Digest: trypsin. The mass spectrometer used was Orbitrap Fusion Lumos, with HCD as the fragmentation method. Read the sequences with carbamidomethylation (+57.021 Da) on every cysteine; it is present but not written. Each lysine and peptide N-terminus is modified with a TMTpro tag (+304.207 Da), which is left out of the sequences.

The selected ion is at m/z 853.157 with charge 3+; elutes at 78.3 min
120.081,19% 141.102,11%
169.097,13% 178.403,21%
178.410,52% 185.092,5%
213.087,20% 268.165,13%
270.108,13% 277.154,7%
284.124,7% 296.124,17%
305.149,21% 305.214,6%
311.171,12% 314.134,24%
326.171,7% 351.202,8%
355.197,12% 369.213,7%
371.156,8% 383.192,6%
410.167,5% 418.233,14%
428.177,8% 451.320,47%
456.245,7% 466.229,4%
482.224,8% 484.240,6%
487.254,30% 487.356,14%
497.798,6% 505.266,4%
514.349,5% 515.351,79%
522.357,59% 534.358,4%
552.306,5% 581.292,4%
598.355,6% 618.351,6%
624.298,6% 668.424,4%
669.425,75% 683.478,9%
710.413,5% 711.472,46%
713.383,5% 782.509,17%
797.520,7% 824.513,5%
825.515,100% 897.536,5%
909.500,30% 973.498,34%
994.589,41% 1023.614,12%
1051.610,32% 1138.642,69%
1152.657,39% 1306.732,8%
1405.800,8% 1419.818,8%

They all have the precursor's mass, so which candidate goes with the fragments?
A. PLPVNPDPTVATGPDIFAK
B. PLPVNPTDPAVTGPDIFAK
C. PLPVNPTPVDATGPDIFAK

B (PLPVNPTDPAVTGPDIFAK). Matched b and y fragment ions: 13 for A, 18 for B and 14 for C.

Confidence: confident, 99%
Interpreted peaks: 120.081 F immonium | 141.102 internal PA-CO | 169.097 internal PA | 185.092 internal DP-CO | 213.087 internal DP | 268.165 internal PAV | 270.108 internal GPD | 284.124 internal DPA | 296.124 internal PTD-H2O | 305.214 tag ion | 311.171 internal PVN | 314.134 internal PTD | 326.171 internal PDI | 355.197 internal VTGP | 369.213 internal PAVT | 371.156 internal TGPD | 383.192 internal DPAV | 428.177 internal NPTD | 451.320 y_1 | 482.224 internal PTDPA | 487.356 a_2 | 497.798 y_6 2+ | 515.351 b_2 | 522.357 y_2 | 581.292 internal PTDPAV | 624.298 internal PVNPTD | 669.425 y_3 | 683.478 a_4 | 710.413 y_11 2+ | 711.472 b_4 | 782.509 y_4 | 797.520 a_5 | 825.515 b_5 | 897.536 y_5 | 994.589 y_6 | 1023.614 b_7 | 1051.610 y_7 | 1138.642 b_8 | 1152.657 y_8 | 1306.732 b_10 | 1405.800 b_11 | 1419.818 y_11